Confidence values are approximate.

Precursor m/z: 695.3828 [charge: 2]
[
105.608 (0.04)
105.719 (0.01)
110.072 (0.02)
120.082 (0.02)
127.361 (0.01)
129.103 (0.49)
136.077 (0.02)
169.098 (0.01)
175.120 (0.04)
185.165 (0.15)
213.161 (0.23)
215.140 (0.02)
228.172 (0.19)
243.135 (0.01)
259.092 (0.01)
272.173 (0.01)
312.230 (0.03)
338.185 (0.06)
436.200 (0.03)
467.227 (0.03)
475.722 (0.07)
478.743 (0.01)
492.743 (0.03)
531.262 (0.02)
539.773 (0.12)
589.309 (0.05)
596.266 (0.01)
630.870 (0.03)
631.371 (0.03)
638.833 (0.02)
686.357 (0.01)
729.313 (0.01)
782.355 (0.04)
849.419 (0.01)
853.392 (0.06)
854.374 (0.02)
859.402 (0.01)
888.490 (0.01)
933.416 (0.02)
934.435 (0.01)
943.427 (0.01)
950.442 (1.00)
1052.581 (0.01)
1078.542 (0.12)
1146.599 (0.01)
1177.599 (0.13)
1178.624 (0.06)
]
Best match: LVVKPAWEEYR, 99%
Formula: C66H100N16O17
Monoisotopic mass: 1388.7452 Da
Bonds covered: 10 of 10
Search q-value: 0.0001
Neutral mass: 1388.751 Da
Order not fixed by the main ion series: none
Fragment matches: 175.12 [y1], 338.19 [y2], 467.23 [y3], 596.27 [y4], 782.36 [y5], 853.39 [y6], 950.44 [y7], 475.72 [y7^2], 1078.54 [y8], 539.77 [y8^2], 1177.60 [y9], 589.31 [y9^2], 638.83 [y10^2], 213.16 [b2], 312.23 [b3], 1052.58 [b9], 933.42 [y7-NH3], 531.26 [y8-NH3^2], 185.17 [a2], 169.10 [internal PA], 228.17 [internal VK], 259.09 [internal EE], 136.08 [Y immonium]

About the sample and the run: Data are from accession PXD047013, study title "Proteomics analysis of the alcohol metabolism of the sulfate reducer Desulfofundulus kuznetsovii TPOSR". Sample organism: Desulfofundulus sp. TPOSR. Conditions of this sample: strain: TPOSR (DSM 110707); genome: GCF_011393055.1; material: cells; treatment: lactate (20 mM) as electron donor; time: mid-exponential phase. Protease for the digest: trypsin. Acquisition details: instrument Orbitrap Exploris 480, fragmentation HCD.